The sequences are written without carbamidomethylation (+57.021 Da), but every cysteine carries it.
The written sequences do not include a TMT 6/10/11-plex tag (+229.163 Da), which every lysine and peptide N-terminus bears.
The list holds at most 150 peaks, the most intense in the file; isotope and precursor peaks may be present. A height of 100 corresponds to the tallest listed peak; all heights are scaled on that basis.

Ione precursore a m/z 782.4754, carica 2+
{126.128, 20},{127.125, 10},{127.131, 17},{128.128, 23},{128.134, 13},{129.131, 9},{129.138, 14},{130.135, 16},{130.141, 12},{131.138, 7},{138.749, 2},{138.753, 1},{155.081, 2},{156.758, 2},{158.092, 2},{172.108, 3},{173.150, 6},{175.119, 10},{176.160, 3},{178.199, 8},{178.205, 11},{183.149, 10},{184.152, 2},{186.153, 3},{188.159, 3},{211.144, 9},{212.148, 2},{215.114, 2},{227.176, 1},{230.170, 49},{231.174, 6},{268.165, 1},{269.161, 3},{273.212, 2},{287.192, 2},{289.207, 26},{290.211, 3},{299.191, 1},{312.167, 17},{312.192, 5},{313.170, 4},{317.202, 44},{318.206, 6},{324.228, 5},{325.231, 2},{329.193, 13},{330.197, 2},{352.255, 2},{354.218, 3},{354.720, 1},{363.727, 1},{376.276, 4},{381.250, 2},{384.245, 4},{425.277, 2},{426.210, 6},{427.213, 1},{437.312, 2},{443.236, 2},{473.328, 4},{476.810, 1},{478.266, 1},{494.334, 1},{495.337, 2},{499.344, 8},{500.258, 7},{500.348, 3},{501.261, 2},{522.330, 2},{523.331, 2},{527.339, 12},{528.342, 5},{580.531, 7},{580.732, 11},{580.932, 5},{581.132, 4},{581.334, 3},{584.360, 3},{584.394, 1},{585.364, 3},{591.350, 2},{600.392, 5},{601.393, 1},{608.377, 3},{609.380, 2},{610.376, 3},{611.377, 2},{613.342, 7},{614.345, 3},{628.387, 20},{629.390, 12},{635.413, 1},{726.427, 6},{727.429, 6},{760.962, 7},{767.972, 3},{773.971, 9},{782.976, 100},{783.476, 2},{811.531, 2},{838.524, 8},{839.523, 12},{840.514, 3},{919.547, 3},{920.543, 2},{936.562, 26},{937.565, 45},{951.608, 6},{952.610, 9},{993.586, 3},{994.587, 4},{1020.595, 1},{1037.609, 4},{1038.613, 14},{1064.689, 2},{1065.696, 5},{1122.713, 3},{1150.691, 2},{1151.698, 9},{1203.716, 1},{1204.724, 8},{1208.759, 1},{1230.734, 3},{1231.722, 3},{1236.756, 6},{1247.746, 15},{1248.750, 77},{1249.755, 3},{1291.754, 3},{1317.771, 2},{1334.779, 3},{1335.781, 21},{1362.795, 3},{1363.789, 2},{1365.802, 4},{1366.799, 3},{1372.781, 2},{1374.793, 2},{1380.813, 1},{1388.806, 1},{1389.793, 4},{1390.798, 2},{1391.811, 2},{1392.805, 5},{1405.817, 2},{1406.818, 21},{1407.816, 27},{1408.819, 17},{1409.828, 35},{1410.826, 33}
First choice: SPLTPILLGNPGR
How sure: 99%
Modified residues: only the fixed ones; Elemental formula: C68[13C]4H123N18[15N]O19; Theoretical neutral mass: 1562.9347 Da; Mass error: +1.0 ppm; Bond coverage: 10 of 12; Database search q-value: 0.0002; Source protein: 11-beta-hydroxysteroid dehydrogenase 1 (Hsd11b1, P50172); Protein positions: 261-273; Residues whose order the peaks leave open: P5-I6, P11-G12
Explained peaks: tag reporter 126.128, tag reporter 127.125, tag reporter 127.131, tag reporter 128.128, tag reporter 128.134, tag reporter 129.131, tag reporter 129.138, tag reporter 130.135, tag reporter 130.141, tag reporter 131.138, y1-NH3 158.092, y1 175.119, y2-NH3 215.114, whole tag 230.170, whole tag iso1 231.174, a1 289.207, a1 iso1 290.211, y3-NH3 312.167, internal PLT 312.192, y3-NH3 iso1 313.170, b1 317.202, b1 iso1 318.206, internal PIL 324.228, internal PIL iso1 325.231, y3 329.193, y3 iso1 330.197, internal LTPI 425.277, y4-NH3 426.210, y4-NH3 iso1 427.213, internal PILL 437.312, y4 443.236, internal PILLG 494.334, a3 499.344, y5 500.258, a3 iso1 500.348, y5 iso1 501.261, internal PLTPI 522.330, internal PLTPI iso1 523.331, b3 527.339, b3 iso1 528.342, a4 600.392, a4 iso1 601.393, internal PILLGN 608.377, internal PILLGN iso1 609.380, b4-H2O 610.376, b4-H2O iso1 611.377, y6 613.342, y6 iso1 614.345, b4 628.387, b4 iso1 629.390, internal PLTPIL 635.413, y7 726.427, y7 iso1 727.429, b6 838.524, y9 936.562, b7 951.608, y10 1037.609, b8 1064.689, y11 1150.691, y12 1247.746

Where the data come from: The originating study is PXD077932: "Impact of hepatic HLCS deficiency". The sample is from Mus musculus. Conditions of this sample: run type: fraction series; material: liver; genotype: Hlcs floxed; time: 24 h fasted; tmt mix: eGFP-injected control and iCre-injected Hlcs liver knockout; fraction: 12. Protease: trypsin. Tandem mass spectra were obtained on Orbitrap Fusion Lumos by means of HCD fragmentation.